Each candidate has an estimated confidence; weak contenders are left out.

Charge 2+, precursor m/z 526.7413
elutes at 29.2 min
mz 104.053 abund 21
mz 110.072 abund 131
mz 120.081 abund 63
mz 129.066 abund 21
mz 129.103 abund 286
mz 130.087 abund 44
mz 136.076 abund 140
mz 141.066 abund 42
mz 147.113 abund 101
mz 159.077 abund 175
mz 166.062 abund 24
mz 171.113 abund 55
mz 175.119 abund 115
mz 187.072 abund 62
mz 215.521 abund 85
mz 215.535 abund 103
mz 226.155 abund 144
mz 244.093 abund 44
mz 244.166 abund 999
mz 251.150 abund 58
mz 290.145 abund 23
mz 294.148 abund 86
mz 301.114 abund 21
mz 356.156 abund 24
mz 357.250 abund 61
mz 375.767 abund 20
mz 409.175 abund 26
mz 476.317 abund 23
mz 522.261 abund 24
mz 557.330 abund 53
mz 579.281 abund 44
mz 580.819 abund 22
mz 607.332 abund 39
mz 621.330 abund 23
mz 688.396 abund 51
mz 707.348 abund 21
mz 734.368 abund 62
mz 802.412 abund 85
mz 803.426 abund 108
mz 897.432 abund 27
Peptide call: DAGGMVIDM[Oxidation]K
Probability: 99%
Competing matches: none
Molecular formula: C42H73N11O16S2; Calculated mass: 1051.4678 Da; Error: +0.2 ppm; Explained intensity: 30%; Cleavages seen: 8 of 9; Source protein: Nuclear pore complex protein Nup214 (NUP214, P35658); Species: Homo sapiens; Precursor neutral mass: 1051.468 Da
Matched peaks:
104.053,imm. M
129.103,y1-H2O
130.087,y1-NH3
147.113,y1
159.077,a2
187.072,b2
244.093,b3
294.148,y2
301.114,b4
409.175,y3
522.261,y4
557.330,y5-CH4SO
621.330,y5
802.412,y8-CH4SO

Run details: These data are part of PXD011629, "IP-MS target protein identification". The sample: material: SDS-PAGE gel band of immunoprecipitate; treatment: immunoprecipitation with monoclonal antibody; extract: antibody pull-down, in-gel digest. Proteolytic enzyme: trypsin. Fragmented using HCD.